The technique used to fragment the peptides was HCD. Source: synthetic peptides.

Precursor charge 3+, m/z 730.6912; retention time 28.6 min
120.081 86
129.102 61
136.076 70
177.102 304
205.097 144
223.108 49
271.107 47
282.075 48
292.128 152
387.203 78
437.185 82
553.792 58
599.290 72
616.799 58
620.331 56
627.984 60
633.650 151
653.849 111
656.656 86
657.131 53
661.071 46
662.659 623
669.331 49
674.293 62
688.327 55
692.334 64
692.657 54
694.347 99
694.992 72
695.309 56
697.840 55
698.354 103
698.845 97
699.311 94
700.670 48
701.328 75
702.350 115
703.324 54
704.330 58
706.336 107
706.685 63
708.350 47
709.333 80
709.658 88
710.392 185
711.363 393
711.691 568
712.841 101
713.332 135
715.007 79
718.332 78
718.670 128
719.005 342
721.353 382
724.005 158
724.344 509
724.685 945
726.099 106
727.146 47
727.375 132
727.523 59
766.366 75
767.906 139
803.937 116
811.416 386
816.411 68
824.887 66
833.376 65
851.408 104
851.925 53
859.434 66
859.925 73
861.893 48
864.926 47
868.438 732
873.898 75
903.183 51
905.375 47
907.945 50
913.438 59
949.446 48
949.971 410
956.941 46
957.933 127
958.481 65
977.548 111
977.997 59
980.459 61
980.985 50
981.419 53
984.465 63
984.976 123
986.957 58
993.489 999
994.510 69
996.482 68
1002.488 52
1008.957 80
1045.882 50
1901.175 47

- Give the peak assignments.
  y17 2+ (993.489), prec-H2O 3+ (724.685), y15 2+ (868.438), y17 3+ (662.659), y16 2+ (949.971), y14 2+ (811.416), a2 (177.102), y12 2+ (710.392), b3 (292.128), y16 3+ (633.650), b2 (205.097), y13 2+ (767.906), y17-NH3 2+ (984.976), y11 2+ (653.849), F immonium (120.081), b4-H2O (437.185), y15-NH3 2+ (859.925), y5 (599.290), Y immonium (136.076), y15-H2O 2+ (859.434), y17-H2O 2+ (984.465), y9 2+ (553.792), y4-NH3 2+ (223.108), b15 2+ (864.926)

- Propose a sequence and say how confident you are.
  GFSYNSDLSIHEKIHTGER 98%